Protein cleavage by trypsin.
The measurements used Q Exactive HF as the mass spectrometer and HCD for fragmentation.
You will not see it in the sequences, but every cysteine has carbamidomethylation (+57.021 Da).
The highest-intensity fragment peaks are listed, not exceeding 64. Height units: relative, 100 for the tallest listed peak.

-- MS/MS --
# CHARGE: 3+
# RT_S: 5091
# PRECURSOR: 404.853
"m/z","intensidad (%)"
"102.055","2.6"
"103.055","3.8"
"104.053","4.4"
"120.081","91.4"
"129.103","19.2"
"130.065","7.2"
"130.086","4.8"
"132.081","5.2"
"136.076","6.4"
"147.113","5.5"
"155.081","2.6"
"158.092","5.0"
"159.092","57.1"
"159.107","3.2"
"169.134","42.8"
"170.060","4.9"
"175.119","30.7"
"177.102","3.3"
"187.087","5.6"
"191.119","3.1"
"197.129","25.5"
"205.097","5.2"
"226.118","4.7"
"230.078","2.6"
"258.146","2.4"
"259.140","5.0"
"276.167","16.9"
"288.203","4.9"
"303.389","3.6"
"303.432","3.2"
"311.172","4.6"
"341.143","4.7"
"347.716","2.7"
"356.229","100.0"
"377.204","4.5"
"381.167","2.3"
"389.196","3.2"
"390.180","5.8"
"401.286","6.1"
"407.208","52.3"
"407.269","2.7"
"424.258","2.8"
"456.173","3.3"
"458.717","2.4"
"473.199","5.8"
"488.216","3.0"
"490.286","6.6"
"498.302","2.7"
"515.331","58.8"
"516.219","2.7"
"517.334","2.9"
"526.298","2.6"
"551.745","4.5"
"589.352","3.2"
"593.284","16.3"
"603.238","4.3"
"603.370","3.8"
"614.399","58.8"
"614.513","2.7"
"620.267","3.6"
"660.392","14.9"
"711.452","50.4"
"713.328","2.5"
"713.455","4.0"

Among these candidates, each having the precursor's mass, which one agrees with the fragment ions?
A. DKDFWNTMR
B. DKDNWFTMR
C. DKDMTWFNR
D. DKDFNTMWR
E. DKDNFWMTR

Option E.

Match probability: 0.99
Identified fragments:
y1 175.119
y2 276.167
y3 407.208
y4 593.284
b4 473.199
b5 620.267
y1-NH3 158.092
y2-NH3 259.140
y3-H2O 389.196
y3-NH3 390.180
b2-H2O 226.118
b3-H2O 341.143
b4-NH3 456.173
b5-NH3 603.238
imm. M 104.053
imm. F 120.081
imm. W 159.092